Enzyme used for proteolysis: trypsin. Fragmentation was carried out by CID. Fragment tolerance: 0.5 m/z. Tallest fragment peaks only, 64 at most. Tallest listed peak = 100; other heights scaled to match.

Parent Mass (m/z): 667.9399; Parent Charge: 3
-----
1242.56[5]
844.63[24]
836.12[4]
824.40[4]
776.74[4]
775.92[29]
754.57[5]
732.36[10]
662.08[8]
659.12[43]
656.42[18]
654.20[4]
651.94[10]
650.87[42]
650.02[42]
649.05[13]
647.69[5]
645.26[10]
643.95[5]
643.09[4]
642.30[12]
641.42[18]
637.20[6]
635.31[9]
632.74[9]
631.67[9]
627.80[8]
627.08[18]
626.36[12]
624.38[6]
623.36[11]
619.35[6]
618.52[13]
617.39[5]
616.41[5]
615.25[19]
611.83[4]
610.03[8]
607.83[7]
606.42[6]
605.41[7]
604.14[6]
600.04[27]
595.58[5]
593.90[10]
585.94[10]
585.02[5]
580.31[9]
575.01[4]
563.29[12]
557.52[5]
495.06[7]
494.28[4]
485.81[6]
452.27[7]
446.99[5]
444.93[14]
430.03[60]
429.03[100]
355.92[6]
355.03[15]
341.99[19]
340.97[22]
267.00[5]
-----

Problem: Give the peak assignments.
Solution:
- y3, 495.06
- y4, 623.36
- y6^2, 444.93
- y7^2, 494.28
- y11^2, 732.36
- y12^2, 775.92
- y13^2, 844.63
- y13^3, 563.29
- y15^3, 649.05
- b4, 452.27
- b6, 626.36
- b11, 1242.56
- b13^2, 754.57
- b15^3, 610.03
- precursor-H2O^3, 662.08
- y4 M+1, 624.38

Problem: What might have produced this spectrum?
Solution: GEQHSSC(+57.02)QTVQHQC(+57.02)C(+57.02)R, 0.99

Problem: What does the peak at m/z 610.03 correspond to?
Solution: Peak m/z 610.03 -> b15^3: the first 15 residues (GEQHSSCQTVQHQCC), charge 3+.

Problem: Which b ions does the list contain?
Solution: b4, b6, b11, b13 and b15.